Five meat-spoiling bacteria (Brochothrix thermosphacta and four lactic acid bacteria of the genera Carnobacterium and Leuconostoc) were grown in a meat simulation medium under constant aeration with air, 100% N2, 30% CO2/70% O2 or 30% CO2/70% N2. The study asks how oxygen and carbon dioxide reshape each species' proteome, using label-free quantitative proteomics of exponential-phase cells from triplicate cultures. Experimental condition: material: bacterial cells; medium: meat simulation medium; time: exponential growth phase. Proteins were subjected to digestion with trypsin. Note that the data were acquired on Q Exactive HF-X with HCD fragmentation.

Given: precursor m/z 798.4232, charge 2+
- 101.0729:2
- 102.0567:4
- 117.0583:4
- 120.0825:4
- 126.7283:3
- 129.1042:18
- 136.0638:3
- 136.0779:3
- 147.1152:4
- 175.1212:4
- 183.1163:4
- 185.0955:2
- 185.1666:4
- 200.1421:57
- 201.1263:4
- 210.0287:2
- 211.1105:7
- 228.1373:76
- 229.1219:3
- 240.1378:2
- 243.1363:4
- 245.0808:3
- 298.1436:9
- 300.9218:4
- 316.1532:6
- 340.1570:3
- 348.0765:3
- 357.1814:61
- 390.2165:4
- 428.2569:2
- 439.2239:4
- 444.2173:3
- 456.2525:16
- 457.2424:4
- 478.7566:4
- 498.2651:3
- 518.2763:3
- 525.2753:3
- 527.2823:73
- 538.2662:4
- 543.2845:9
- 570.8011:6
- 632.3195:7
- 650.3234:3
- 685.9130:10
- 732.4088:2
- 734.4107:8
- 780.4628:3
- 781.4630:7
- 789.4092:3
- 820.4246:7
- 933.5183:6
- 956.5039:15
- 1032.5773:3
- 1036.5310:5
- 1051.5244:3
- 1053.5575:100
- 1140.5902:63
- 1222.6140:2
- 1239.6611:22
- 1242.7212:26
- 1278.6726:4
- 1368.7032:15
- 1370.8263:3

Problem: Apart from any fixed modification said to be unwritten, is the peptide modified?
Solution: Modifications to report: none.

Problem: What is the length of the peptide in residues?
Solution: 14 residues.

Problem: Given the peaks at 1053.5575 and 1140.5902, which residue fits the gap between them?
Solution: They sit 87.0327 apart, and that matches serine (S) (residue mass 87.0320).

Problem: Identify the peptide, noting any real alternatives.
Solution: NIEVSPPNINQSQR, 99%

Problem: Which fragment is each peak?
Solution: 101.0729 = imm. Q, 102.0567 = imm. E, 175.1212 = y1, 185.0955 = int SP, 200.1421 = a2, 201.1263 = int EV-28, 211.1105 = b2-17, 228.1373 = b2, 229.1219 = int EV, 243.1363 = int IE, 298.1436 = int EVS-18, 316.1532 = int EVS, 340.1570 = b3-17, 357.1814 = b3, 390.2165 = y3, 428.2569 = a4, 439.2239 = b4-17, 456.2525 = b4, 478.7566 = y8^2, 518.2763 = y4, 525.2753 = b5-18, 527.2823 = y9^2, 543.2845 = b5, 570.8011 = y10^2, 632.3195 = y5, 789.4092 = prec-18^2, 956.5039 = y8, 1036.5310 = y9-17, 1053.5575 = y9, 1140.5902 = y10, 1239.6611 = y11, 1368.7032 = y12

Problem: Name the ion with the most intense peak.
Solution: Ion y9 is the peak at m/z 1053.5575: the last 9 residues (PPNINQSQR), charge 1+.